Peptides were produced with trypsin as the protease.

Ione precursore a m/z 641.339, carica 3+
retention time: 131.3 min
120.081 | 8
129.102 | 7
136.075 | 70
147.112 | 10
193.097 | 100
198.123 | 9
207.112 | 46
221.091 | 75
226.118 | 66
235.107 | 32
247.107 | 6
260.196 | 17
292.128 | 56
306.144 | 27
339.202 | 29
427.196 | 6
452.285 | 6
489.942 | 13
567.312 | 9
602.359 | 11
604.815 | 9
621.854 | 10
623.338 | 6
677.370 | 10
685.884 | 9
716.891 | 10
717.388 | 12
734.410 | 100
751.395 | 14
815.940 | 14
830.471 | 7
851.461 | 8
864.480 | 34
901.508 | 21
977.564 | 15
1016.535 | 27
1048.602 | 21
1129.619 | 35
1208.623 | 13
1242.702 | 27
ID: GYAYPQIIDAIDRGEIK (very high)
Modified residues: none
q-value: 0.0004
Measured neutral mass: 1920.995 Da
Fragment ions: 147.112 = y1, 260.196 = y2, 602.359 = y5, 717.388 = y6, 830.471 = y7, 901.508 = y8, 1016.535 = y9, 1129.619 = y10, 1242.702 = y11, 621.854 = y11++, 685.884 = y12++, 734.410 = y13++, 815.940 = y14++, 851.461 = y15++, 221.091 = b2, 292.128 = b3, 129.102 = y1-H2O, 677.370 = y12-NH3++, 193.097 = a2, 198.123 = internal-PQ-CO, 207.112 = internal-YA-CO, 226.118 = internal-PQ, 235.107 = internal-YA, 339.202 = internal-PQI, 452.285 = internal-PQII, 567.312 = internal-PQIID, 136.075 = immonium Y